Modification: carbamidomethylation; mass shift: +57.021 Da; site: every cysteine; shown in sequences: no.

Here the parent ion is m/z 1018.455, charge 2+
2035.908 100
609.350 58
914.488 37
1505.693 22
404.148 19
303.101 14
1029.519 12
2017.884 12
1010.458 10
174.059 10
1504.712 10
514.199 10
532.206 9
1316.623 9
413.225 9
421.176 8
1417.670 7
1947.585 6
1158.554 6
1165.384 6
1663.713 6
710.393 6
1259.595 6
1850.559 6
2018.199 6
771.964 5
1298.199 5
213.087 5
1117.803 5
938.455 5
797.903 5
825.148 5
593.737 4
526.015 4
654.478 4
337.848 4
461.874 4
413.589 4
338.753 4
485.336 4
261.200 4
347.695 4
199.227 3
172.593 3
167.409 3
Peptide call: [+42.0106]-METQSTGTEDGFTPVTHR
Confidence: 0.99
Theoretical neutral mass: 2034.8953 Da
Share of listed intensity explained: 66%
Cleavages seen: 13 of 17
Taxon: Mus musculus
Measured neutral mass: 2034.895 Da
Order not shown by the fragments: G11-F12, P14-V15, T16-R18
Annotation: y3+ at 413.225, y5+ at 609.350, y6+ at 710.393, y8+ at 914.488, y9+ at 1029.519, y10+ at 1158.554, y11+ at 1259.595, y12+ at 1316.623, y13+ at 1417.670, y14+ at 1504.712, b1+ at 174.059, b2+ at 303.101, b3+ at 404.148, b4+ at 532.206, b4-H2O+ at 514.199, p+ at 2035.908

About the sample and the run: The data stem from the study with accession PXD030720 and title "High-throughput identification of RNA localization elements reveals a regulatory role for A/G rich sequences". Sample from Mus musculus. Sample conditions: material: RNA pull-down eluate from differentiated neuronal cell lysate; extract: desthiobiotinylated RNA affinity purification. Digested with trypsin. Which instrument? Q Exactive HF. Note that fragments of known charge are reported as if singly charged.